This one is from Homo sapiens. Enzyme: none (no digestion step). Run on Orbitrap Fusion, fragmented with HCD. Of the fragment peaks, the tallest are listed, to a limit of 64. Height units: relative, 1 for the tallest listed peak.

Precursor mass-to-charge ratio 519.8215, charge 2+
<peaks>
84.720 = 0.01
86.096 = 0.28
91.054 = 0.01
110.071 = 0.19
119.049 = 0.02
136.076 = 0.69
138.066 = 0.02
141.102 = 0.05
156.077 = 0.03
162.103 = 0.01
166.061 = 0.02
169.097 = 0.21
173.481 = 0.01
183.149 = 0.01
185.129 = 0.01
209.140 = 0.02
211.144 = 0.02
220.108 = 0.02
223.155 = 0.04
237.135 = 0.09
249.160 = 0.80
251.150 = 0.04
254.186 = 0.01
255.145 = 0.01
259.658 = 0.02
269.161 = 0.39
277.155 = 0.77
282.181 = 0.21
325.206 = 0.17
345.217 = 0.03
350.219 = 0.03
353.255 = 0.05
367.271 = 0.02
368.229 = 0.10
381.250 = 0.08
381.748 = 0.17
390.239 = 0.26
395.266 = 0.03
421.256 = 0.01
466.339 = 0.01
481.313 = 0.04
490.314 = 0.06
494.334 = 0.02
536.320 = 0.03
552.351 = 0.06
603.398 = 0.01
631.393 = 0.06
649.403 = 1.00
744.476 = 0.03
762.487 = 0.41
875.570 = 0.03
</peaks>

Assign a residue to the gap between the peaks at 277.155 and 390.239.
A difference of 113.084 is observed; it matches leucine or isoleucine (L/I), residue mass 113.084.

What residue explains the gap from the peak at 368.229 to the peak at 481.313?
The step is 113.084; leucine or isoleucine (L/I) has residue mass 113.084 and matches it.

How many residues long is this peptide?
Residues: 9.

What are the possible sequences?
1. YLLPAIVHI (prob. 99%)

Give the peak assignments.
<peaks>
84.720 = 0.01 [n/a]
86.096 = 0.28 [L/I immonium]
91.054 = 0.01 [n/a]
110.071 = 0.19 [H immonium]
119.049 = 0.02 [n/a]
136.076 = 0.69 [Y immonium]
138.066 = 0.02 [n/a]
141.102 = 0.05 [int. PA-28]
156.077 = 0.03 [n/a]
162.103 = 0.01 [n/a]
166.061 = 0.02 [n/a]
169.097 = 0.21 [int. PA]
173.481 = 0.01 [n/a]
183.149 = 0.01 [int. LP-28]
185.129 = 0.01 [int. AI]
209.140 = 0.02 [int. VH-28]
211.144 = 0.02 [int. LP]
220.108 = 0.02 [n/a]
223.155 = 0.04 [n/a]
237.135 = 0.09 [int. VH]
249.160 = 0.80 [a2]
251.150 = 0.04 [y2-18]
254.186 = 0.01 [n/a]
255.145 = 0.01 [n/a]
259.658 = 0.02 [n/a]
269.161 = 0.39 [y2]
277.155 = 0.77 [b2]
282.181 = 0.21 [int. LPA]
325.206 = 0.17 [y6(2+)]
345.217 = 0.03 [n/a]
350.219 = 0.03 [y3-18]
353.255 = 0.05 [n/a]
367.271 = 0.02 [n/a]
368.229 = 0.10 [y3]
381.250 = 0.08 [int. PAIV]
381.748 = 0.17 [y7(2+)]
390.239 = 0.26 [b3]
395.266 = 0.03 [int. LLPA]
421.256 = 0.01 [int. AIVH]
466.339 = 0.01 [n/a]
481.313 = 0.04 [y4]
490.314 = 0.06 [n/a]
494.334 = 0.02 [n/a]
536.320 = 0.03 [n/a]
552.351 = 0.06 [y5]
603.398 = 0.01 [n/a]
631.393 = 0.06 [n/a]
649.403 = 1.00 [y6]
744.476 = 0.03 [n/a]
762.487 = 0.41 [y7]
875.570 = 0.03 [y8]
</peaks>

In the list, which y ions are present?
y2, y3, y4, y5, y6, y7 and y8.

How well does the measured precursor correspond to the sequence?
Theory gives m/z 519.8210; the error is then +1.1 ppm.

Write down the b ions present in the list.
b2 and b3.

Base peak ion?
m/z 649.403 is due to y6, that is, the last 6 residues (PAIVHI), charge 1+.